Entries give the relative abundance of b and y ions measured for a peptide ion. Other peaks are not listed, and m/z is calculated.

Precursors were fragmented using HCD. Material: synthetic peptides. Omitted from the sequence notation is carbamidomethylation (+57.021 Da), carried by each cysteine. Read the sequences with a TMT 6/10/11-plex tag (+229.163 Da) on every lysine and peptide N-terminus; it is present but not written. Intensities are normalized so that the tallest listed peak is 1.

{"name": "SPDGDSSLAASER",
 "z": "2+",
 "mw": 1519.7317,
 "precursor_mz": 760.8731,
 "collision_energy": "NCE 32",
 "mass": [175.12,304.16,317.20,391.19,462.23,529.28,533.27,586.30,602.78,646.35,701.33,733.38,788.36,820.42,875.39,935.44,988.48,992.46,1059.52,1107.49,1130.55,1204.54,1217.58,1346.63],
 "h": [0.45,0.03,1.00,0.05,0.06,0.77,0.06,0.03,0.11,0.04,0.61,0.07,0.05,0.85,0.14,0.03,0.15,0.82,0.19,0.07,0.15,0.88,0.05,0.18],
 "label": ["y1+","y2+","b1+","y3+","y4+","b3+","y5+","b4+","y12++","y6+","b5+","y7+","b6+","y8+","b7+","y9+","b8+","y10+","b9+","y11+","b10+","y12+","b11+","b12+"]}

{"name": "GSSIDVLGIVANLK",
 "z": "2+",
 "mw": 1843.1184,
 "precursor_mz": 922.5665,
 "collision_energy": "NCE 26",
 "mass": [287.19,374.22,376.28,461.26,489.36,574.34,603.40,674.44,689.37,773.51,788.44,886.59,901.52,943.61,958.54,1056.70,1071.62,1155.77,1170.69,1241.73,1270.79,1355.77,1468.86,1470.91,1557.94],
 "h": [0.06,0.09,0.48,0.11,0.20,0.24,0.29,0.46,1.00,0.46,0.46,0.12,0.60,0.60,0.21,0.35,0.38,0.49,0.26,0.13,0.14,0.09,0.14,0.04,0.02],
 "label": ["b1+","b2+","y1+","b3+","y2+","b4+","y3+","y4+","b5+","y5+","b6+","y6+","b7+","y7+","b8+","y8+","b9+","y9+","b10+","b11+","y10+","b12+","b13+","y12+","y13+"]}

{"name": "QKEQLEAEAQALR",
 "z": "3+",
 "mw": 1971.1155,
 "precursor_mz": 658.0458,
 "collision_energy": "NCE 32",
 "mass": [175.12,288.20,359.24,422.77,486.80,487.30,543.34,558.34,607.86,643.38,687.38,707.90,715.49,743.42,758.42,807.45,807.95,842.97,887.46,899.51,972.59,1000.54,1085.67,1128.60,1214.71,1257.64],
 "h": [0.68,0.04,0.09,0.58,0.84,0.39,0.57,0.47,1.00,0.54,0.21,0.96,0.01,0.50,0.51,0.62,0.75,0.63,0.40,0.39,0.02,0.25,0.02,0.17,0.02,0.09],
 "label": ["y1+","y2+","y3+","b3++","b4++","y4+","b5++","y5+","b6++","b7++","y6+","b8++","b2+","b9++","y7+","b10++","y12++","b11++","y8+","b12++","b4+","y9+","b5+","y10+","b6+","y11+"]}

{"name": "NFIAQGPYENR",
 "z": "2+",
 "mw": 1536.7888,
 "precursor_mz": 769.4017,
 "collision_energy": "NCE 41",
 "mass": [175.12,289.16,344.21,418.20,491.28,581.27,604.37,675.40,678.32,735.34,803.46,860.48,863.40,934.44,1047.52,1120.60,1194.59,1249.64],
 "h": [0.46,0.49,1.00,0.07,0.96,0.02,0.64,0.41,0.12,0.20,0.22,0.31,0.08,0.23,0.11,0.01,0.09,0.01],
 "label": ["y1+","y2+","b1+","y3+","b2+","y4+","b3+","b4+","y5+","y6+","b5+","b6+","y7+","y8+","y9+","b8+","y10+","b9+"]}

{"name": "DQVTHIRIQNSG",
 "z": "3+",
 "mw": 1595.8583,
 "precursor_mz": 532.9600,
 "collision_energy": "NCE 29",
 "mass": [163.07,345.20,405.72,462.26,462.75,473.26,513.28,540.31,572.32,596.85,660.88,673.37,674.36,717.90,787.44,924.50],
 "h": [0.33,0.33,0.56,0.11,0.33,0.56,0.22,0.33,0.44,0.22,0.78,0.56,0.44,1.00,0.44,0.33],
 "label": ["y2+","b1+","b5++","b6++","y8++","b2+","y9++","b7++","b3+","b8++","b9++","b4+","y6+","b10++","y7+","y8+"]}

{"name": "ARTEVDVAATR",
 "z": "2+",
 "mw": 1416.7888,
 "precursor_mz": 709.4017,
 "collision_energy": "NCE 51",
 "mass": [175.12,276.17,301.21,347.20,393.74,418.24,451.25,457.31,500.78,517.31,536.30,558.36,632.34,687.40,731.40,786.47,860.45,901.49,961.49,1000.56,1071.60],
 "h": [0.72,0.08,0.17,0.05,0.05,0.07,1.00,0.06,0.05,0.40,0.02,0.02,0.04,0.12,0.04,0.05,0.03,0.38,0.03,0.03,0.02],
 "label": ["y1+","y2+","b1+","y3+","b5++","y4+","b6++","b2+","b7++","y5+","b8++","b3+","y6+","b4+","y7+","b5+","y8+","b6+","y9+","b7+","b8+"]}

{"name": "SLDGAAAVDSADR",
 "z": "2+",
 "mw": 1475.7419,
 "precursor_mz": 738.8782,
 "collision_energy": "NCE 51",
 "mass": [175.12,290.15,317.20,361.18,430.29,448.22,545.31,563.24,602.33,673.37,744.41,815.45,932.44],
 "h": [1.00,0.06,0.38,0.05,0.08,0.39,0.33,0.02,0.31,0.36,0.19,0.05,0.03],
 "label": ["y1+","y2+","b1+","y3+","b2+","y4+","b3+","y5+","b4+","b5+","b6+","b7+","y10+"]}

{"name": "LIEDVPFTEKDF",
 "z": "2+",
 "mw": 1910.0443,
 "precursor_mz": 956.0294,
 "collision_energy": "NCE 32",
 "mass": [343.25,456.34,556.79,585.38,638.37,700.41,767.41,799.48,815.98,868.46,873.49,896.53,1015.53,1043.60,1112.58,1144.65,1211.65,1273.69,1326.68,1455.72,1568.80],
 "h": [0.28,0.18,0.02,0.15,0.15,1.00,0.08,0.56,0.14,0.10,0.55,0.03,0.05,0.04,0.86,0.03,0.39,0.05,0.13,0.19,0.17],
 "label": ["b1+","b2+","y7++","b3+","y3+","b4+","y4+","b5+","b10++","y5+","b11++","b6+","y6+","b7+","y7+","b8+","y8+","b9+","y9+","y10+","y11+"]}

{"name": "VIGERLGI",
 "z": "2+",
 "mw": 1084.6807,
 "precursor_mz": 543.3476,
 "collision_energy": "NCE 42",
 "mass": [132.10,189.12,302.21,329.24,392.75,442.32,449.29,458.31,477.80,499.34,587.35,628.39,644.37,757.46],
 "h": [0.18,0.34,0.05,1.00,0.59,0.58,0.03,0.37,0.12,0.44,0.07,0.53,0.54,0.60],
 "label": ["y1+","y2+","y3+","b1+","b5++","b2+","b6++","y4+","b7++","b3+","y5+","b4+","y6+","y7+"]}

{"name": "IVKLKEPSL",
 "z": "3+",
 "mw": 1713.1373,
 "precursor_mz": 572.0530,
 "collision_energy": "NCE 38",
 "mass": [219.13,316.19,343.25,400.29,442.32,445.23,456.84,635.46,636.92,686.45,699.99,799.58,802.49,912.66,915.57],
 "h": [0.23,0.66,0.86,0.34,0.34,0.06,0.17,0.29,0.43,1.00,0.49,0.11,0.29,0.06,0.20],
 "label": ["y2+","y3+","b1+","b3++","b2+","y4+","b4++","b5++","y7++","y8++","b6++","b3+","y5+","b4+","y6+"]}

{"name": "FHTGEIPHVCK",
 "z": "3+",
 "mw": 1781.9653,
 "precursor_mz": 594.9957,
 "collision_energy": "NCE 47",
 "mass": [257.65,308.18,336.69,376.28,377.24,386.72,401.21,435.25,457.75,514.30,536.31,615.35,635.37,672.37,772.43,801.41,869.49,914.49],
 "h": [0.28,0.20,0.29,0.47,0.62,0.12,0.48,0.06,0.05,0.51,1.00,0.14,0.61,0.23,0.11,0.50,0.09,0.06],
 "label": ["b2++","b3++","b4++","y1+","b1+","y4++","b5++","y5++","b6++","b2+","y2+","b3+","y3+","b4+","y4+","b5+","y5+","b6+"]}

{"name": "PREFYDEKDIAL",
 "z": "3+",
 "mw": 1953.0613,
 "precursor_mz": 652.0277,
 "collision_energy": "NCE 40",
 "mass": [132.10,203.14,242.17,306.69,380.22,461.75,519.27,583.79,612.37,759.44,762.42,788.51,819.93,876.47,917.55,922.50,1032.58,1037.53,1166.57],
 "h": [0.30,0.20,0.17,0.17,0.10,0.10,1.00,0.13,0.07,0.03,0.10,0.07,0.63,0.07,0.10,0.03,0.03,0.23,0.10],
 "label": ["y1+","y2+","b2++","b3++","b4++","b5++","b6++","b7++","b3+","b4+","b8++","y5+","b9++","b10++","y6+","b5+","y7+","b6+","b7+"]}

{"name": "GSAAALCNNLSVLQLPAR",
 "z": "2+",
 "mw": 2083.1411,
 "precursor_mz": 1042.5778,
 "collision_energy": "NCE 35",
 "mass": [175.12,246.16,287.19,343.21,374.22,445.26,456.29,516.30,584.35,587.34,697.44,700.42,796.50,860.45,883.54,974.49,996.62,1088.54,1110.66,1201.62,1224.71,1288.65,1384.74,1387.72,1497.82,1500.80,1568.86,1628.86,1639.89,1710.93,1797.96],
 "h": [0.38,0.04,0.22,0.58,0.34,0.64,0.24,0.80,0.16,1.00,0.29,0.60,0.12,0.25,0.34,0.22,0.19,0.30,0.22,0.26,0.27,0.25,0.66,0.15,0.55,0.20,0.51,0.16,0.34,0.23,0.13],
 "label": ["y1+","y2+","b1+","y3+","b2+","b3+","y4+","b4+","y5+","b5+","y6+","b6+","y7+","b7+","y8+","b8+","y9+","b9+","y10+","b10+","y11+","b11+","y12+","b12+","y13+","b13+","y14+","b14+","y15+","y16+","y17+"]}

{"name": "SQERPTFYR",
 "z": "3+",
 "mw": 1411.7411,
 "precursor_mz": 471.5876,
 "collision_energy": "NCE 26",
 "mass": [175.12,317.20,338.18,342.18,365.71,420.23,445.26,464.76,485.25,538.29,548.78,574.30,586.30,619.82,683.35],
 "h": [0.40,0.08,0.04,0.22,1.00,0.34,0.27,0.16,0.09,0.51,0.04,0.25,0.05,0.70,0.85],
 "label": ["y1+","b1+","y2+","y5++","b4++","y6++","b2+","b6++","y3+","b7++","y8++","b3+","y4+","b8++","y5+"]}